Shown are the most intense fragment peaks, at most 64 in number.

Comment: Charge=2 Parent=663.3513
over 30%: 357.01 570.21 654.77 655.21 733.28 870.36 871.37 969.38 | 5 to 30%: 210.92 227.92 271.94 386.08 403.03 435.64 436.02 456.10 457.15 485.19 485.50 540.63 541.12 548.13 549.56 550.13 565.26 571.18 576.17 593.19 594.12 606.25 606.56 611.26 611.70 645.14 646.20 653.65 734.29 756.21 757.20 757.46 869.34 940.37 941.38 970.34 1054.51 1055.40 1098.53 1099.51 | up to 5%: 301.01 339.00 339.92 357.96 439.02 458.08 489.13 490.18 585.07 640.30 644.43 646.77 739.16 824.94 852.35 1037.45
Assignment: NLEVHYLANPR [0.99]
Mods: none; Theoretical neutral mass: 1324.6888 Da; Precursor error: -0.6 ppm; Explained intensity: 72%; Observed mass: 1324.688 Da; Residues whose order the peaks leave open: P10-R11
Assignments: 210.92 [b2-NH3], 227.92 [b2], 271.94 [y2], 339.00 [b3-H2O], 339.92 [b3-NH3], 357.01 [b3], 357.96 [b3 isotope], 386.08 [y3], 435.64 [y7++ or b7++], 439.02 [b4-NH3], 456.10 [b4], 457.15 [y4], 458.08 [y4 isotope], 485.19 [y8++], 565.26 [a5], 570.21 [y5], 571.18 [y5 isotope], 576.17 [b5-NH3], 593.19 [b5], 594.12 [b5 isotope], 606.25 [y10++], 655.21 [p-NH3++], 733.28 [y6], 734.29 [y6 isotope], 739.16 [b6-NH3], 756.21 [b6], 757.20 [b6 isotope], 869.34 [b7], 870.36 [y7], 871.37 [y7 isotope], 940.37 [b8], 941.38 [b8 isotope], 969.38 [y8], 970.34 [y8 isotope], 1037.45 [b9-NH3], 1054.51 [b9], 1055.40 [b9 isotope], 1098.53 [y9], 1099.51 [y9 isotope]

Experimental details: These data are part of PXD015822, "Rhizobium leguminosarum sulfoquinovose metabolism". Taxon: Rhizobium cf. leguminosarum. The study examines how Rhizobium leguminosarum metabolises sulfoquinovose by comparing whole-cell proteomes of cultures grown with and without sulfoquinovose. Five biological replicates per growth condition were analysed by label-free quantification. Conditions of this sample: material: whole cell lysate; treatment: sulfoquinovose. The proteins were cleaved with trypsin. MS/MS on LTQ Orbitrap Elite, fragmentation by CID. The fragment scans are low resolution (about ±0.5 m/z).